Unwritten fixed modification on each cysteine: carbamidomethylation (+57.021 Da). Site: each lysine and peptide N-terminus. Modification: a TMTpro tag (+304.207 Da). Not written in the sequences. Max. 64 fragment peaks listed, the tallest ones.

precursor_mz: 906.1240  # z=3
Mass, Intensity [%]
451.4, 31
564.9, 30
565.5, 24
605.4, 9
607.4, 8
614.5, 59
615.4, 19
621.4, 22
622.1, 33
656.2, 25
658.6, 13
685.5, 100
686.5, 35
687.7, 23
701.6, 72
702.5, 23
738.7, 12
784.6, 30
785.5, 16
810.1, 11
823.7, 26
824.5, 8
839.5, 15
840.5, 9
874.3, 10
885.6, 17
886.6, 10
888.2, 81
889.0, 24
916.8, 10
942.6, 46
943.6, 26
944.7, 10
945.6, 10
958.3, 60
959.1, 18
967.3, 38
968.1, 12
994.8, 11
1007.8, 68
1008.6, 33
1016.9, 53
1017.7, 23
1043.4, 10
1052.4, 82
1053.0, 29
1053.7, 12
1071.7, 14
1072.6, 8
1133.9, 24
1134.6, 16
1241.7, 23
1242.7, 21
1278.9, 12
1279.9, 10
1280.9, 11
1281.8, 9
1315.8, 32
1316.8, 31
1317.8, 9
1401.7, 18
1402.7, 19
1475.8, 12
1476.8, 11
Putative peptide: GWGPHCEICPFEGTVAYK (firm, 99%)
Modifications: only the fixed ones; Formula: C111[13C]14H184N26[15N]4O33S2; Monoisotopic mass: 2715.3435 Da; Precursor error: +2.5 ppm; Bonds covered: 12 of 17; From protein: Fibrillin-1 (Fbn1, A6HPX0); Residues: 2371-2388
Annotated peaks:
m/z 451.4: y1
m/z 564.9: b7^2
m/z 605.4: b3
m/z 614.5: y2
m/z 615.4: y2 isotope
m/z 621.4: b8^2
m/z 658.6: y9^2
m/z 685.5: y3
m/z 686.5: y3 isotope
m/z 701.6: b9^2
m/z 738.7: y10^2
m/z 784.6: y4
m/z 785.5: y4 isotope
m/z 823.7: b11^2
m/z 839.5: b5
m/z 840.5: b5 isotope
m/z 885.6: y5
m/z 886.6: y5 isotope
m/z 888.2: b12^2
m/z 916.8: b13^2
m/z 942.6: y6
m/z 943.6: y6 isotope
m/z 967.3: b14^2
m/z 1007.8: y14^2 or b15-H2O^2
m/z 1016.9: b15^2
m/z 1052.4: b16^2
m/z 1053.7: y7-H2O
m/z 1071.7: y7
m/z 1072.6: y7 isotope
m/z 1133.9: b17^2
m/z 1241.7: b8
m/z 1242.7: b8 isotope
m/z 1315.8: y9
m/z 1316.8: y9 isotope
m/z 1401.7: b9
m/z 1402.7: b9 isotope
m/z 1475.8: y10
m/z 1476.8: y10 isotope

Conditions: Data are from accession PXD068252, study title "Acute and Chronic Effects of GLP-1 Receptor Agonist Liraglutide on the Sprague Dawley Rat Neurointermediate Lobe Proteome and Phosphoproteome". Sample origin: Rattus norvegicus. The sample: material: neurointermediate lobe of pituitary; strain: Sprague Dawley; fraction: 10. Enzyme: trypsin. For these measurements the instrument was Orbitrap Fusion Lumos and fragmentation was done by CID. Low-resolution MS/MS; allow 0.5 m/z on fragment masses.